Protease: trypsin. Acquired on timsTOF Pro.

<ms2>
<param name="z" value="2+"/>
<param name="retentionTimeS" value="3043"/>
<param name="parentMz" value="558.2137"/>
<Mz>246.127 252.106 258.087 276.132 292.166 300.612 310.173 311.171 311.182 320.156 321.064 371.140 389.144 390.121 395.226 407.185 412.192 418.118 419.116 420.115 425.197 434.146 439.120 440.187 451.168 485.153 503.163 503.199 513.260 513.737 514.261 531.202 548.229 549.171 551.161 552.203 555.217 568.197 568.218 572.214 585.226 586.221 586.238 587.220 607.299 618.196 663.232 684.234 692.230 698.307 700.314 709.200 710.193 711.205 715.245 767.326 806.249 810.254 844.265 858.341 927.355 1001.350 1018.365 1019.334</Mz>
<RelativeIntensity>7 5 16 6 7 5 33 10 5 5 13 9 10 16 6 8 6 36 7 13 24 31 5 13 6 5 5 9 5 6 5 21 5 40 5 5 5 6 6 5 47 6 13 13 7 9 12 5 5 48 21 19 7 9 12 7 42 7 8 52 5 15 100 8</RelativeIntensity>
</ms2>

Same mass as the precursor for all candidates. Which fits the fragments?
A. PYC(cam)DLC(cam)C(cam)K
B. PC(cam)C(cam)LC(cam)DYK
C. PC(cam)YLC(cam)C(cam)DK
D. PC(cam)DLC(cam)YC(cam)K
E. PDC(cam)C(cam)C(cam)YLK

B. Per candidate, the matched b and y ions number 1 for A, 10 for B, 3 for C, 3 for D and 1 for E.

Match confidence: high
Fragment ions: 310.173 -> y2, 425.197 -> y3, 585.226 -> y4, 698.307 -> y5, 858.341 -> y6, 1018.365 -> y7, 258.087 -> b2, 418.118 -> b3, 531.202 -> b4, 806.249 -> b6, 407.185 -> y3-H2O, 568.197 -> y4-NH3, 1001.350 -> y7-NH3, 390.121 -> a3, 321.064 -> internal-C(cam)C(cam), 389.144 -> internal-LC(cam)D, 434.146 -> internal-C(cam)C(cam)L, 439.120 -> internal-C(cam)DY, 549.171 -> internal-C(cam)LC(cam)D, 552.203 -> internal-LC(cam)DY